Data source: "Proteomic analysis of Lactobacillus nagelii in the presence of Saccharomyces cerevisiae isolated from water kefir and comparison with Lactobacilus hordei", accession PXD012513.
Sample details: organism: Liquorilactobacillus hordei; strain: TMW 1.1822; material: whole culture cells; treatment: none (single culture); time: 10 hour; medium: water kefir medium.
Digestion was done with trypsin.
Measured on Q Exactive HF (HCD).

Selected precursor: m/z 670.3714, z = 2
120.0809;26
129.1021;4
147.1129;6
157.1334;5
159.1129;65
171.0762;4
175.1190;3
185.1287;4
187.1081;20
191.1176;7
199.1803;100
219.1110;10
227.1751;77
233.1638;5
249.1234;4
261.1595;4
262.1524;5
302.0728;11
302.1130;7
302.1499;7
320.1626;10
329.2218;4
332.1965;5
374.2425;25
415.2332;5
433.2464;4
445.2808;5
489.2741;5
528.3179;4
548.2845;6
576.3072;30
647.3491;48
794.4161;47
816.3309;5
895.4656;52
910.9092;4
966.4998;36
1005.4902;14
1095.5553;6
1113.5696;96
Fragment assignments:
| m/z | ion |
|---|---|
| 175.1190 | y1 |
| 262.1524 | y2 |
| 489.2741 | y4 |
| 576.3072 | y5 |
| 647.3491 | y6 |
| 794.4161 | y7 |
| 895.4656 | y8 |
| 966.4998 | y9 |
| 1113.5696 | y10 |
| 227.1751 | b2 |
| 374.2425 | b3 |
| 445.2808 | b4 |
| 1095.5553 | y10-H2O |
| 548.2845 | y10-H2O++ |
| 528.3179 | b5-H2O |
| 199.1803 | a2 |
| 191.1176 | internal FA-CO |
| 219.1110 | internal FA |
| 233.1638 | internal IF-CO |
| 249.1234 | internal TF |
| 261.1595 | internal IF |
| 302.1499 | internal FAT-H2O |
| 320.1626 | internal FAT |
| 332.1965 | internal IFA |
| 433.2464 | internal IFAT |
| 120.0809 | immonium F |
Peptide call: IIFATFASNISR (99%)
Theoretical neutral mass: 1338.7296 Da